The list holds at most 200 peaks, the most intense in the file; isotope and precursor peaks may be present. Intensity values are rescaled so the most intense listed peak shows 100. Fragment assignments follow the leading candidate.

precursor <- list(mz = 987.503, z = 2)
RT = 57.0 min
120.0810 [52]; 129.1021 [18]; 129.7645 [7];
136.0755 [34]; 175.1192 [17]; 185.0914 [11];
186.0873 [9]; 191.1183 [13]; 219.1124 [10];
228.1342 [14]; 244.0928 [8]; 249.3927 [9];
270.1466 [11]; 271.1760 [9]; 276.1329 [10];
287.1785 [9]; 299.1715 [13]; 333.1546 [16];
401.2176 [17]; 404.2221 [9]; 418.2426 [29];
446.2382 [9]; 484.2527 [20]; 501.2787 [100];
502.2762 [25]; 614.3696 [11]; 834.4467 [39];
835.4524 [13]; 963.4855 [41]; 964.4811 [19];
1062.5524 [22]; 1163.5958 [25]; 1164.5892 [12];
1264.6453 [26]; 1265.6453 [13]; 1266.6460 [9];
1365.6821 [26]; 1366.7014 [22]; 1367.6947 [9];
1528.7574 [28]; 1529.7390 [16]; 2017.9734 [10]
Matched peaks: y1+ +R = 175.1192 | y4+ +ATG = 404.2221 | y5+ +P = 501.2787 | y8+ +GYI = 834.4467 | y9+ +E = 963.4855 | y10+ +V = 1062.5524 | y11+ +T = 1163.5958 | y12+ +T = 1264.6453 | y13+ +T = 1365.6821 | y14+ +Y = 1528.7574 | b2+ +FA = 219.1124 | b3+ +G = 276.1329 | b4+ +G = 333.1546 | b5+ +L = 446.2382 | y5-NH3+ = 484.2527 | a2+ = 191.1183 | a5+ = 418.2426 | int AGG = 186.0873 | int GGL = 228.1342 | int AGGL = 299.1715 | imm F = 120.0810 | imm Y = 136.0755 | y8+ 13C = 835.4524 | y9+ 13C = 964.4811 | y11+ 13C = 1164.5892 | y12+ 13C = 1265.6453 | y12+ 13C2 = 1266.6460
ID: FAGGLYTTTVEGYIPATGR (confidence 0.99)
Mods: none
Elemental formula: C90H136N22O28
Calculated monoisotopic mass: 1972.9894 Da
Matched intensity: 77%
Backbone bonds with an ion: 13 of 18
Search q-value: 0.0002
Neutral mass: 1972.991 Da
Residues the ladder does not order: F1-A2, G12-I14, A16-G18

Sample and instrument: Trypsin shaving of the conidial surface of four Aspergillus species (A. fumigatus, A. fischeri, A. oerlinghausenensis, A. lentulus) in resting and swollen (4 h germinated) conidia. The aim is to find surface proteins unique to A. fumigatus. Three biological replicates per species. Trypsin shaving of 1e9 conidia for 5 min at 37 C, filtered, acidified, dried; nanoLC (C18, 90 min gradient) on Q Exactive HF, Top15 DDA, positive mode. Sample details: material: conidial surface peptides (trypsin shaving); medium: potato dextrose agar. The digesting enzyme was trypsin. The spectra were recorded on Q Exactive HF.